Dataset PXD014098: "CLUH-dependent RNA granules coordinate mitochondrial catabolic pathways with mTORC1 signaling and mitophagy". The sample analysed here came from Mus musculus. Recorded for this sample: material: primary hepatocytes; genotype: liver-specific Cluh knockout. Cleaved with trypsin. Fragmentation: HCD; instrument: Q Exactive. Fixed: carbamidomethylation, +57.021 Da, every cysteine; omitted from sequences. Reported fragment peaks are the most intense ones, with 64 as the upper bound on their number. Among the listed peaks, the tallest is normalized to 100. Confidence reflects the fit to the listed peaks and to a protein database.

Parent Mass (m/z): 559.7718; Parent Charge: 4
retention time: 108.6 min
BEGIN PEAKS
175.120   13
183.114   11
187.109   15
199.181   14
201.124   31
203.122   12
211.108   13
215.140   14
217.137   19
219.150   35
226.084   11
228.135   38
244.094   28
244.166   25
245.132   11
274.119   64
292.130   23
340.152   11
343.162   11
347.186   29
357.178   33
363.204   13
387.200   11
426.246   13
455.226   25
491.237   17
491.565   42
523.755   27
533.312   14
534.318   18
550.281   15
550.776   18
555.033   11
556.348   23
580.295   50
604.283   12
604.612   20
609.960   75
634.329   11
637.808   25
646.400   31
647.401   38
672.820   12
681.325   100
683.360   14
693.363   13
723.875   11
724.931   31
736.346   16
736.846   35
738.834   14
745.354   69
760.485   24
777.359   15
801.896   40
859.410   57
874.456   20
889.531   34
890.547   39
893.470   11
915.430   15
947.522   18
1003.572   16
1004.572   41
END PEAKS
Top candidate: GSFVQDIQSDIHTDSSRSTR
How sure: 99%
Molecular formula: C91H146N30O36 | Error: +2.9 ppm | Explained intensity: 41% | Bond coverage: 12 of 19 | Stretches of unproven order: G1-F3, V4-Q5, T13-D14, S15-R17, S18-T19
Annotated peaks: y12²⁺ (681.325) | y13²⁺ (745.354) | b3-H2O (274.119) | y15²⁺ (859.410) | y10²⁺ (580.295) | y14²⁺ (801.896) | y13-NH3²⁺ (736.846) | internal-QDI (357.178) | y6²⁺ (347.186) | y9²⁺ (523.755) | y11²⁺ (637.808) | y8²⁺ (455.226) | b3 (292.130) | y13-H2O²⁺ (736.346) | y1 (175.120) | y3 (363.204) | y6 (693.363) | y12-NH3²⁺ (672.820) | y10³⁺ (387.200) | internal-VQD (343.162)